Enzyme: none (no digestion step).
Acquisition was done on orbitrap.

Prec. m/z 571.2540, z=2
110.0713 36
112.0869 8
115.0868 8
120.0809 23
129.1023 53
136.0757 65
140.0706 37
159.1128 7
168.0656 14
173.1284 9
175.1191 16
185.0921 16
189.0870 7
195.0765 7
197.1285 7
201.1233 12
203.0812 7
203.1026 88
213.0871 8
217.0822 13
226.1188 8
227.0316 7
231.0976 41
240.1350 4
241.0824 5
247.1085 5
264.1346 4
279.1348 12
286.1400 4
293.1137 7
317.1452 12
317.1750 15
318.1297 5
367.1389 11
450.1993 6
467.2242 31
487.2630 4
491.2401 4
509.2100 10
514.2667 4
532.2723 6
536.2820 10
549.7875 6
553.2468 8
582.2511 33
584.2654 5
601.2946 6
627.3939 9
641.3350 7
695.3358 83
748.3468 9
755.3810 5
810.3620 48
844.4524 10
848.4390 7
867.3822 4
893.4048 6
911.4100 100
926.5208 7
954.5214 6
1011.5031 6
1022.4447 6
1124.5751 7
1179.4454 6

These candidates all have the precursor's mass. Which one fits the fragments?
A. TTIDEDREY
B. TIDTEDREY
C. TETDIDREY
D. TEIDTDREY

C
The counts of b and y ions that match are 3 for A, 2 for B, 6 for C and 4 for D.

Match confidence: near certain
Interpreted peaks:
911.4100	y7
203.1026	a2
695.3358	y5
136.0757	immonium Y
810.3620	y6
231.0976	b2
582.2511	y4
467.2242	y3
217.0822	internal-TD
112.0869	immonium R-NH3
213.0871	b2-H2O
293.1137	y2-H2O
189.0870	internal-TD-CO
893.4048	y7-H2O
450.1993	y3-NH3
1022.4447	y8-H2O